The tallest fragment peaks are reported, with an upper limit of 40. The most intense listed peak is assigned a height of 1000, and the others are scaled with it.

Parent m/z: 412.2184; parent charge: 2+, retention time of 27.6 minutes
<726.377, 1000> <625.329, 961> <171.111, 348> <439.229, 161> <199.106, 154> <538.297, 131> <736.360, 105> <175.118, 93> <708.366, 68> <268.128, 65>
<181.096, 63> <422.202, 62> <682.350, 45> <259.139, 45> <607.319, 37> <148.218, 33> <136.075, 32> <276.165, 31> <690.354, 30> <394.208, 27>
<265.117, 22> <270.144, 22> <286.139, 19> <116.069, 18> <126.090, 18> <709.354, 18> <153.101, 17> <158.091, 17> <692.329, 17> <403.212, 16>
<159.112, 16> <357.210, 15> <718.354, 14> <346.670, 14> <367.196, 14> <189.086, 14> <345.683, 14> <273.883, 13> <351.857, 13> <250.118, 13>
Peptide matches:
1) PTSVYTR - 0.99
Modifications: none | Formula: C36H58N10O12 | Monoisotopic mass: 822.4236 Da | Precursor error: -1.6 ppm | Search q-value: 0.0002 | Observed mass: 822.422 Da
Annotation: imm(Y) 136.075, y1-NH3 158.091, a2 171.111, y1 175.118, b2-H2O 181.096, int. TS 189.086, b2 199.106, y2-NH3 259.139, int. YT 265.117, b3-H2O 268.128, y2 276.165, b3 286.139, b4-H2O 367.196, p-H2O(2+) 403.212, y3-NH3 422.202, y3 439.229, y4 538.297, y5-H2O 607.319, y5 625.329, y6-H2O 708.366, y6-NH3 709.354, y6 726.377

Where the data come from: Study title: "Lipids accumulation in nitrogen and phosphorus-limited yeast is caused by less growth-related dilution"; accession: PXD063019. Organisms in this study: Yarrowia lipolytica and Rhodotorula toruloides. Experimental condition: strain: IFO0880; material: cells; method: label-free data-dependent acquisition, Orbitrap Fusion Lumos. Proteolysis was carried out with trypsin. Dissociation method: HCD.